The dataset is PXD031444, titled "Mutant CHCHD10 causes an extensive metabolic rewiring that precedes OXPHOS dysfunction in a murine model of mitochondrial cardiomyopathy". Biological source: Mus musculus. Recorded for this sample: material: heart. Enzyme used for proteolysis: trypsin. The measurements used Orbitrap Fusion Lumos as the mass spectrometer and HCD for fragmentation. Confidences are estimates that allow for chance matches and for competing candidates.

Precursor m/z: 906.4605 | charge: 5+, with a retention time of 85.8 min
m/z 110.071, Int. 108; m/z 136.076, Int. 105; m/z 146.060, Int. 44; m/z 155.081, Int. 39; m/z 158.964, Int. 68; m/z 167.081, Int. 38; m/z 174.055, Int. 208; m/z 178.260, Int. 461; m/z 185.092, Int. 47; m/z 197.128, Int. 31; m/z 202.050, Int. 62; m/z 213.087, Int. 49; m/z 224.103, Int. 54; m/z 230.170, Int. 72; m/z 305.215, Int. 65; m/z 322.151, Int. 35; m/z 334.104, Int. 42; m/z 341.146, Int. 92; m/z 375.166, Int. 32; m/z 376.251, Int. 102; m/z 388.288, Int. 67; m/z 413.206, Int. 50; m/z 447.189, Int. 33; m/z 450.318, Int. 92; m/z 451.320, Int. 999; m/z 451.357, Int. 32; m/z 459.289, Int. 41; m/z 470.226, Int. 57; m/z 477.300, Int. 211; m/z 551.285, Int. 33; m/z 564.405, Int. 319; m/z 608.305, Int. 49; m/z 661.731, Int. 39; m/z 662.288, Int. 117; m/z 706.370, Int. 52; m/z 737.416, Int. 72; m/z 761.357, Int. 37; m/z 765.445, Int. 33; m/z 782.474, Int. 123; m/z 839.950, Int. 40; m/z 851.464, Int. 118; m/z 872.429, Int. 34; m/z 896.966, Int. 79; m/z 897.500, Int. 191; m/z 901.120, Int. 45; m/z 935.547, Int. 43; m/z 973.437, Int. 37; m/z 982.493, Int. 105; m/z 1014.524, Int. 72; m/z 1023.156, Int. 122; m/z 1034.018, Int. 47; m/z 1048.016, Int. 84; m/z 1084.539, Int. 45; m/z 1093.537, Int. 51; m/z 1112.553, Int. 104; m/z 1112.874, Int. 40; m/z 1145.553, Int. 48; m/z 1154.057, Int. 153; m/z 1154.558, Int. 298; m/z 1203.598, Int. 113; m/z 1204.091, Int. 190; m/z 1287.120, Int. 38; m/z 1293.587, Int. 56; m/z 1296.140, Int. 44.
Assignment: [TMTpro]-ATPYNYPVPVRDDGNMPDVPSHPQDPLGPSLDW[Dioxidation]LK[TMTpro] - 40% or anything else - 60%
Peak assignments: y1 at 451.32; y2 at 564.41; y3 at 782.47; y4 at 897.50; b1 at 376.25; b2 at 477.30; b4 at 737.42; b5 at 851.46; b6 at 1014.52; b13(2+) at 896.97; b15(2+) at 982.49; b16(2+) at 1048.02; b18(2+) at 1154.06; b19(2+) at 1203.60; b25(3+) at 1023.16; y3-17 at 765.45; b2-18 at 459.29; b18-17(2+) at 1145.55; b21-17(2+) at 1287.12; GP internal at 155.08; PS-18 internal at 167.08; PS internal at 185.09; PV internal at 197.13; PD internal at 213.09; PSH internal at 322.15; DW[Dioxidation] internal at 334.10; PQD internal at 341.15; PYN internal at 375.17; PSLD internal at 413.21; LDW[Dioxidation] internal at 447.19; PQDPL internal at 551.29; PQDPLG internal at 608.31; PSHPQD internal at 662.29; immonium H at 110.07; immonium Y at 136.08; cleaved tag at 305.22; b18(2+) M+1 at 1154.56; b19(2+) M+1 at 1204.09